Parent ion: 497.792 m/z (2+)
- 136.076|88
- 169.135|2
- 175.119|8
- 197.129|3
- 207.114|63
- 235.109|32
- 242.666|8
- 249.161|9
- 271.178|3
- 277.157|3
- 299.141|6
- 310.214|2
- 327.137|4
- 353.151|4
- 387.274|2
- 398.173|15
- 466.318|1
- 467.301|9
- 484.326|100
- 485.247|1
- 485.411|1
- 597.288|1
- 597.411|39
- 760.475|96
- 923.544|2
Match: AYYLPVIR
Probability correct: 0.99
Close rivals: none close
PTMs: none | Monoisotopic mass: 993.5648 Da | Intensity explained: 99% | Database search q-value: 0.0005 | Observed mass: 993.569 Da | Peptide ends: one end was not made by the enzyme | Residues the ladder does not order: V6-I7
Marked peaks: y(4)+ = 484.326, y(6)+ = 760.475, immonium Y = 136.076, a(2)+ = 207.114, y(5)+ = 597.411, b(2)+ = 235.109, b(3)+ = 398.173, internal-YL-CO = 249.161, y(4)-NH3+ = 467.301, y(1)+ = 175.119, y(4)++ = 242.666, internal-YY-CO = 299.141, internal-YY = 327.137, internal-YL = 277.157, internal-PV = 197.129, y(2)-NH3+ = 271.178, internal-LPV = 310.214, y(3)+ = 387.274, internal-PV-CO = 169.135, y(7)+ = 923.544, y(4)-H2O+ = 466.318

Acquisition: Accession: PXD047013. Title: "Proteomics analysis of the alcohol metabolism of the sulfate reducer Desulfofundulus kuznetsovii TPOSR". Biological source: Desulfofundulus sp. TPOSR. Sample conditions: strain: TPOSR (DSM 110707); genome: GCF_011393055.1; material: cells; treatment: lactate (20 mM) as electron donor; time: mid-exponential phase. Protease for the digest: trypsin. Fragment spectra were generated by HCD and measured on Orbitrap Exploris 480.